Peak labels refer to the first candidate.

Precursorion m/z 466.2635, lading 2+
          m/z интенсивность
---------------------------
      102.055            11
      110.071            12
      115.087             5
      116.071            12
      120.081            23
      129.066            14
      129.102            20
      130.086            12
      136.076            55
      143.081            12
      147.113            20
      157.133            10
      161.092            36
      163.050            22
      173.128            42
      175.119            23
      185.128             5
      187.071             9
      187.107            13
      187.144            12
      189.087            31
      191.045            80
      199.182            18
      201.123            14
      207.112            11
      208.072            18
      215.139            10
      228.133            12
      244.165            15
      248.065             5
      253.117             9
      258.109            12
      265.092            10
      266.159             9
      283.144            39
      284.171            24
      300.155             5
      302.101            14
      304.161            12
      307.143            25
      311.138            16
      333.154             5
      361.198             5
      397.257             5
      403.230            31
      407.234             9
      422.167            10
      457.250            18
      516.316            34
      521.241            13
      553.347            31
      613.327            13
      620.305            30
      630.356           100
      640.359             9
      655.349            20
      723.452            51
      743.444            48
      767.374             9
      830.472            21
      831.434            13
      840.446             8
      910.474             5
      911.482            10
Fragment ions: 175.119 = y1 +R | 304.161 = y2 +E | 403.230 = y3 +V | 516.316 = y4 +L | 630.356 = y5 +N | 743.444 = y6 +I | 830.472 = y7 +S | 189.087 = b2 +TS | 613.327 = y5-NH3 | 161.092 = a2 | 102.055 = imm E
Possible peptides:
* TSINLVER: secure, 99%
Calculated monoisotopic mass: 930.5134 Da | Cleavages seen: 7 of 7 | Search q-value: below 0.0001 | Protein: Uncharacterized protein (BSQ49_06015, A0A3Q8C9G6) | Precursor neutral mass: 930.512 Da | Order not shown by the fragments: none

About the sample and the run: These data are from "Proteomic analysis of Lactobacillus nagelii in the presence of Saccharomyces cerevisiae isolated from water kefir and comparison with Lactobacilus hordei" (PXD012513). Conditions of this sample: organism: Liquorilactobacillus hordei; strain: TMW 1.1822; material: whole culture cells; treatment: none (single culture); time: 10 hour; medium: water kefir medium. Protease: trypsin. MS2 spectra: HCD, acquired on Q Exactive HF.